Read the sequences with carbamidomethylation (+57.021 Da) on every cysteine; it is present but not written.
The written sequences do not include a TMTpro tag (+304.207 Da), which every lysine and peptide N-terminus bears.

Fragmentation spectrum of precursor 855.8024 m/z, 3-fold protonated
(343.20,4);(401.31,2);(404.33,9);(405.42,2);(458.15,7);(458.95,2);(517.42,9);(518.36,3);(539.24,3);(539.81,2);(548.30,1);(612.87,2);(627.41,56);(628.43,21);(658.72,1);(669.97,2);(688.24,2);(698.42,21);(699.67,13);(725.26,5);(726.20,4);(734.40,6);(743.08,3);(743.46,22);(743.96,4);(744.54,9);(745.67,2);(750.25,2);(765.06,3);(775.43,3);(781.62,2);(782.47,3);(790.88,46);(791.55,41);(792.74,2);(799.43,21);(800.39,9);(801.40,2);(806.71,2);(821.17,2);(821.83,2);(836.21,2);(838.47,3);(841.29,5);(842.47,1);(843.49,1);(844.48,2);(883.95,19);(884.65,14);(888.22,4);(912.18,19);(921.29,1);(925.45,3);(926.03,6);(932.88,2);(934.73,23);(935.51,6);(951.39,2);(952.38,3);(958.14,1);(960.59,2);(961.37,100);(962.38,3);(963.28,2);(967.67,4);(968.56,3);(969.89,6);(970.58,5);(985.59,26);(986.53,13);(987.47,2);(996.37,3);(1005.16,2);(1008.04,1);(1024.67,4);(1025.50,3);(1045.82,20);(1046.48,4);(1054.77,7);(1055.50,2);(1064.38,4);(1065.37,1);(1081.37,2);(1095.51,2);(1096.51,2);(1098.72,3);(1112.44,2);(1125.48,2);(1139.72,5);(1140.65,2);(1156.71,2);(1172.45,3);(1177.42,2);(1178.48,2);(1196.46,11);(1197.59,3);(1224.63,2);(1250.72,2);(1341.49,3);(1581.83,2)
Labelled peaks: 401.31 [y3 +LLR], 627.41 [y5 +PE], 698.42 [y6 +A], 799.43 [y7 +T], 985.59 [y8 +W], 1098.72 [y9 +L], 912.18 [y16^2], 404.33 [b1 +V], 517.42 [b2 +L], 743.46 [b4 +PE], 1024.67 [b7 +PPS], 734.40 [b11^2], 790.88 [b12^2 +L], 883.95 [b13^2 +W], 934.73 [b14^2 +T], 1139.72 [b18^2], 1196.46 [b19^2 +L], 961.37 [b15-H2O^2], 405.42 [b1+i], 518.36 [b2+i], 628.43 [y5+i], 800.39 [y7+i], 986.53 [y8+i], 1025.50 [b7+i]
Putative peptide: VLPEPPSAEDQLWTAPELLR
Conf.: 0.99
Modifications: only the fixed ones
Molecular formula: C111[13C]7H186N26[15N]2O35
Theoretical neutral mass: 2564.3811 Da
Error: +1.7 ppm
Matched intensity: 61%
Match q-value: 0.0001
From protein: Retinal guanylyl cyclase 1 (Gucy2e, P52785)
Taxon: Mus musculus
Stretches of unproven order: P3-E4, P5-S7, A8-Q11, P16-E17

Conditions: Species: Mus musculus. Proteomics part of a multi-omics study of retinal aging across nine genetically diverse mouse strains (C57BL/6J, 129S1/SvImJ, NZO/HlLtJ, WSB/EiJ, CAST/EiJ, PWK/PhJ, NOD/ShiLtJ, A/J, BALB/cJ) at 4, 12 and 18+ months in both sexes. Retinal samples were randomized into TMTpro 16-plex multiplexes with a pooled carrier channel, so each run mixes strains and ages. Recorded for this sample: material: retina; mixed conditions: nine mouse strains at 4, 12 and 18 months, both sexes, plus pooled carrier channel. Proteins were subjected to digestion with trypsin. The peptide ions were fragmented by CID; the mass spectrometer was Orbitrap Eclipse. Fragment masses are of low resolution, good to about 0.5 m/z.